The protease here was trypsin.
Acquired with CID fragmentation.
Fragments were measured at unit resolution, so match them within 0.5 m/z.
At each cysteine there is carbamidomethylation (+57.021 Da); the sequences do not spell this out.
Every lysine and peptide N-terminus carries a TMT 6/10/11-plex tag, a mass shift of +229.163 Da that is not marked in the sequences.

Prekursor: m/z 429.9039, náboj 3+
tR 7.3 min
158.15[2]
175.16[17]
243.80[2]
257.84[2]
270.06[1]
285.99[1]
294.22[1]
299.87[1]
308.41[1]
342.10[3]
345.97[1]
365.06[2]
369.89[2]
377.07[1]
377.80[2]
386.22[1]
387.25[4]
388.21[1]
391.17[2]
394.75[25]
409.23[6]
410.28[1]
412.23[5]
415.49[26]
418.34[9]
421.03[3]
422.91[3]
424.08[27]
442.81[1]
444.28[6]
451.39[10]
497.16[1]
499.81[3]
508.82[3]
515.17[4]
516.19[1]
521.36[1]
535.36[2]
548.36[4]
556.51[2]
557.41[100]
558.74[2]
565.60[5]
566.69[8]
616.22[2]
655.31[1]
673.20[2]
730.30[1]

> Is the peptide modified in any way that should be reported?
No reportable modification.

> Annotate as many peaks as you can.
175.16 is y1, 422.91 is b6^2, 424.08 is parent-H2O^3, 444.28 is y4, 451.39 is b7^2, 499.81 is b8^2, 515.17 is y5, 516.19 is y5 M+1, 548.36 is b9-H2O^2, 557.41 is b9^2

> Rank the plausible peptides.
RQTGTAGPDR
Estimated confidence: 99%

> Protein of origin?
Thymocyte nuclear protein 1 (Thyn1, Q91YJ3), residues 7 to 16.